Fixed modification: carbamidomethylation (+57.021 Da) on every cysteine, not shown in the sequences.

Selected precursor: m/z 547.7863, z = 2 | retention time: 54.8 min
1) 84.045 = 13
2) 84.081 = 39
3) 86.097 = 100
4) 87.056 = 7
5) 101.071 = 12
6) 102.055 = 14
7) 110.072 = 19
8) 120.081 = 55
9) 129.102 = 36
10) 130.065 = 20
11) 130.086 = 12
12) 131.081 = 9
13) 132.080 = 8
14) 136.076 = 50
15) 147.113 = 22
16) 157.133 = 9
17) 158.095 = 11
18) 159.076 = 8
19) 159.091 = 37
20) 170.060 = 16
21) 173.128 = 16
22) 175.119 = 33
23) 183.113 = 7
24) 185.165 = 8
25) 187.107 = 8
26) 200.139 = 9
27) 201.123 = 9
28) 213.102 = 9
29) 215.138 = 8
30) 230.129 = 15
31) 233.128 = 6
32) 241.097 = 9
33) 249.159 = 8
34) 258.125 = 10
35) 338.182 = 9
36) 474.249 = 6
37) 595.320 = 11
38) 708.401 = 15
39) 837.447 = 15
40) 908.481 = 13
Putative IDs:
* WAELGTVYR, almost certain
PTMs: none
Chemical formula: C51H75N13O14
Calculated monoisotopic mass: 1093.5556 Da
Precursor mass error: +2.2 ppm
Intensity explained: 53%
Cleavages seen: 6 of 8
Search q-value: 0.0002
Species: Phaeocystis antarctica
Observed mass: 1093.558 Da
Assignments: {"84.05": "imm E-18", "86.10": "imm L/I", "102.06": "imm E", "131.08": "int GT-28", "136.08": "imm Y", "159.08": "int GT", "159.09": "imm W", "173.13": "int TV-28", "175.12": "y1", "183.11": "int TV-18", "201.12": "int TV", "230.13": "a2", "258.13": "b2", "338.18": "y2", "595.32": "y5", "708.40": "y6", "837.45": "y7", "908.48": "y8"}

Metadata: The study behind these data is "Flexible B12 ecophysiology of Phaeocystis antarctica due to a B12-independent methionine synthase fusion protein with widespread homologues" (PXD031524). The sample analysed here came from Phaeocystis antarctica. The protease used was trypsin. Which instrument? Q Exactive.